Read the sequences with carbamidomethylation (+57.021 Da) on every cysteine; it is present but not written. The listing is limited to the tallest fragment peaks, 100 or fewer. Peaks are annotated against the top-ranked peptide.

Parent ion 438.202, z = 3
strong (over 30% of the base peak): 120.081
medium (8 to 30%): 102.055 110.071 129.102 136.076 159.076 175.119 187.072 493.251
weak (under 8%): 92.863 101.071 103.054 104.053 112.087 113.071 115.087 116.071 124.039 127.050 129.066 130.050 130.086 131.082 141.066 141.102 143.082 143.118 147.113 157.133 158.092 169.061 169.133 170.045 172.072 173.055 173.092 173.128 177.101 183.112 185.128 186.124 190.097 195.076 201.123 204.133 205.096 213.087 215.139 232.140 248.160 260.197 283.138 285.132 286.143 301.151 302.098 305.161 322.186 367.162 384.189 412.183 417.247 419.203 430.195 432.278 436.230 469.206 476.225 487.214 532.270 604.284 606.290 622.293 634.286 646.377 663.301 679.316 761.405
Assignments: immonium E (102.055); immonium R-NH3 (112.087); immonium F (120.081); y(1)-NH3 (158.092); internal EG-CO (159.076); internal EG-H2O (169.061); internal GN (172.072); internal GD (173.055); y(1) (175.119); internal GF-CO (177.101); b(2) (186.124); internal EG (187.072); internal GF (205.096); b(3)-H2O (283.138); b(3) (301.151); internal GDE (302.098); y(2)-NH3 (305.161); y(2) (322.186); b(4)-H2O (412.183); y(3)-NH3 (419.203); b(4) (430.195); y(3) (436.230); b(5)-H2O (469.206); y(4)-NH3 (476.225); b(5) (487.214); y(4) (493.251); y(5)-H2O (604.284); a(6) (606.290); y(5) (622.293); b(6) (634.286); y(6) (679.316)
Likeliest peptide: KGDEGFGEGNFR
Certainty: 99%
Modifications: none
Formula: C56H81N17O20
Calculated monoisotopic mass: 1311.5844 Da
Order taken from the database: K1-G2

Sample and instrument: Sample conditions: organism: bioreactor microbial community (Methylocystis, Pseudoxanthomonas, Meiothermus); treatment: methane with selenate as electron acceptor. The digesting enzyme was trypsin. Setup: Q Exactive Plus, HCD.